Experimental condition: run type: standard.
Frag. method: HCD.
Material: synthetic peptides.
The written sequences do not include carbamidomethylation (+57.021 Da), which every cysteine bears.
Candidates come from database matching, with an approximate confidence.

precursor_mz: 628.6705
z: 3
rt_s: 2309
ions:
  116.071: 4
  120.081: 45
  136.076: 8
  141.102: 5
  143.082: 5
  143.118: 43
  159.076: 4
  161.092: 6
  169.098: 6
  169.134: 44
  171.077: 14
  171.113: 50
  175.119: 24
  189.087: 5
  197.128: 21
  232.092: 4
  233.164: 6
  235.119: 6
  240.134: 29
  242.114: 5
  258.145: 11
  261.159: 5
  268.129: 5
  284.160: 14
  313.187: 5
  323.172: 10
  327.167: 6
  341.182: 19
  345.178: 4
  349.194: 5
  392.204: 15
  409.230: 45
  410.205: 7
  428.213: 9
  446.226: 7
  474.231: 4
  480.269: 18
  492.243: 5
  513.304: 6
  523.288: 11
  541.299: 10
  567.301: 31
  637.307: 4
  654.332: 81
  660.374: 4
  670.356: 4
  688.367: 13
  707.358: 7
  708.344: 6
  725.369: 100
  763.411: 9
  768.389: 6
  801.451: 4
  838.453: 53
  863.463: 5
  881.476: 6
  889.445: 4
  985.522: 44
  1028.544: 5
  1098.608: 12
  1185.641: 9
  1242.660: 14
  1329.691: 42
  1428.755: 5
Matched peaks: 175.119 -> y1 +R, 409.230 -> y3 +PH, 480.269 -> y4 +A, 567.301 -> y5 +S, 654.332 -> y6 +S, 725.369 -> y7 +A, 838.453 -> y8 +L, 985.522 -> y9 +F, 1098.608 -> y10 +L, 1185.641 -> y11 +S, 1242.660 -> y12 +G, 1329.691 -> y13 +S, 1428.755 -> y14 +V, 763.411 -> y15++ +P, 171.113 -> b2 +VA, 258.145 -> b3 +S, 392.204 -> y3-NH3, 637.307 -> y6-NH3, 707.358 -> y7-H2O, 708.344 -> y7-NH3, 541.299 -> y10-NH3++, 240.134 -> b3-H2O, 341.182 -> b4-H2O, 768.389 -> b9-H2O, 881.476 -> b10-H2O, 1028.544 -> b11-H2O, 143.118 -> a2, 141.102 -> int. AP-CO, 159.076 -> int. AS, 161.092 -> int. ST-CO, 169.098 -> int. AP, 169.134 -> int. PV-CO, 171.077 -> int. ST-H2O, 189.087 -> int. ST, 197.128 -> int. PV, 232.092 -> int. SGS, 233.164 -> int. LF-CO, 235.119 -> int. PH, 261.159 -> int. LF, 284.160 -> int. PVS, 345.178 -> int. SGSL, 428.213 -> int. PVSGS, 120.081 -> Imm-F
Top hit: VASTPVSGSLFLASSAPHR, 99%
Formula: C83H134N24O26; Calculated monoisotopic mass: 1882.9901 Da; Explained intensity: 88%; Observed mass: 1882.990 Da